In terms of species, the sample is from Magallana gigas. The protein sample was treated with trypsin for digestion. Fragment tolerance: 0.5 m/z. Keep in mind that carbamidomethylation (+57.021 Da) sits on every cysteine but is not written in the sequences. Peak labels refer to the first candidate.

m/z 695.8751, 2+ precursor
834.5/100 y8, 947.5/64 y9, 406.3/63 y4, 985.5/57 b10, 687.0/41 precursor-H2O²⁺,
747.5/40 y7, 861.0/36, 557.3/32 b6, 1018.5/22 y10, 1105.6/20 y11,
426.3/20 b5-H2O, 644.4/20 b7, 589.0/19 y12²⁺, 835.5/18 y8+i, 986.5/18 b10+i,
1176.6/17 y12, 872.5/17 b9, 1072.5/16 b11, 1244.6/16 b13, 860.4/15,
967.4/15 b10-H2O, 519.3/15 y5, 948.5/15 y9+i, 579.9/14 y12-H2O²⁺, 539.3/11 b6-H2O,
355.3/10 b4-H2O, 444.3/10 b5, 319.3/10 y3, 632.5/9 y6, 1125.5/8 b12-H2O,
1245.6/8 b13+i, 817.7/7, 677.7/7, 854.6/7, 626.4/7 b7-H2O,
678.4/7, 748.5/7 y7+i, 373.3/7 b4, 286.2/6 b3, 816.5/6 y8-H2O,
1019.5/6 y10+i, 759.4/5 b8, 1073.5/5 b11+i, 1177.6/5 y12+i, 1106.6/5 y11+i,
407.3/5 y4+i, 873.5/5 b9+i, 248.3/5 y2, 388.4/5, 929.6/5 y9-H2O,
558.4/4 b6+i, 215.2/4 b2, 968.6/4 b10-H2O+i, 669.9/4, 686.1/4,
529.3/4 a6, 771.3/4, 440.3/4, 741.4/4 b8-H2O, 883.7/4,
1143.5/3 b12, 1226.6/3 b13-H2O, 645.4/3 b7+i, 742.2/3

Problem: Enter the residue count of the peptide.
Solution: It contains 14 residues.

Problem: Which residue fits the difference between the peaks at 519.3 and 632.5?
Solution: The spacing comes out at 113.2. That corresponds to leucine or isoleucine (L/I), residue mass 113.1.

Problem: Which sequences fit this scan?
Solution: DVASALSDLISATK [firm]

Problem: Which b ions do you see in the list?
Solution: b2, b3, b4, b5, b6, b7, b8, b9, b10, b11, b12 and b13.